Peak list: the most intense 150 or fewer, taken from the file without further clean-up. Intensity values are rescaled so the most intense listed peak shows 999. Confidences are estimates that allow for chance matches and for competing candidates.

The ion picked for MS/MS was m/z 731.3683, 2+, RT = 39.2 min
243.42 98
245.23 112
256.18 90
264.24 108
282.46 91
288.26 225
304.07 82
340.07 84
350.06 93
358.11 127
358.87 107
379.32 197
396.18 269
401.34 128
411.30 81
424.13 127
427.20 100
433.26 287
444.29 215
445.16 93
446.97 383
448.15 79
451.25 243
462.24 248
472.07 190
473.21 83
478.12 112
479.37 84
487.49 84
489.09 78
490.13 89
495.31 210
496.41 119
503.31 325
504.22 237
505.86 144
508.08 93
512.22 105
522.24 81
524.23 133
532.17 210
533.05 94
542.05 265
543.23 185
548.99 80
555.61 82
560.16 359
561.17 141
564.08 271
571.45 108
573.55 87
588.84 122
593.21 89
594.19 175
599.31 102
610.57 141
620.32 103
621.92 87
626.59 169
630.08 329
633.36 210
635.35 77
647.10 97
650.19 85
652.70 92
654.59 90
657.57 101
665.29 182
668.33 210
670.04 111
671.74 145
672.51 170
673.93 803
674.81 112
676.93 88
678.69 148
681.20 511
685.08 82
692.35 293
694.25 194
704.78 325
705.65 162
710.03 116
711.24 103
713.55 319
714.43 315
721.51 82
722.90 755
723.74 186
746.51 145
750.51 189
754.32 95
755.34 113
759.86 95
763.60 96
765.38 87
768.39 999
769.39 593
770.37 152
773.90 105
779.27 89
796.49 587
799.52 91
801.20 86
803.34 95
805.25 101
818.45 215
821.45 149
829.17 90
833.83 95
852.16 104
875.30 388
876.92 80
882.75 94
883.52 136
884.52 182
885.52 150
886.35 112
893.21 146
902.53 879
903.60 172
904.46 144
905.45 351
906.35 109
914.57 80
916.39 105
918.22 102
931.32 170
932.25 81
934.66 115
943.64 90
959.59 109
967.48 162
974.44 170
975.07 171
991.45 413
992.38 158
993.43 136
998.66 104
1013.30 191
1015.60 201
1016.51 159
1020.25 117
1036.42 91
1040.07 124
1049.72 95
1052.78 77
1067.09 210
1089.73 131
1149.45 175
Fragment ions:
| m/z | ion |
|---|---|
| 396.18 | y3 |
| 495.31 | y4 |
| 681.20 | y5 |
| 768.39 | y6 |
| 902.53 | y7 |
| 1015.60 | y8 |
| 673.93 | y11++ |
| 446.97 | b4 |
| 560.16 | b5 |
| 694.25 | b6 |
| 967.48 | b8 |
| 532.17 | a5 |
| 448.15 | b4 isotope |
| 561.17 | b5 isotope |
| 769.39 | y6 isotope |
| 903.60 | y7 isotope |
| 1016.51 | y8 isotope |
Call: DSDELK(+6)SWVNEK(+6) (confidence 0.99)
Mods: a heavy SILAC label on K6 and a heavy SILAC label on K12
Bonds covered: 7 of 11
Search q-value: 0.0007
Species: Mus musculus
Observed mass: 1460.722 Da
Order not shown by the fragments: S2-E4, N10-K12

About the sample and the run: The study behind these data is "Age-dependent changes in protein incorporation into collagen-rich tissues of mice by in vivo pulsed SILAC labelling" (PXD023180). The biological material was derived from Mus musculus. The sample: treatment: pulsed SILAC heavy lysine diet. The sample was digested using trypsin. Dissociation method: CID. Fragment masses are of low resolution, good to about 0.5 m/z.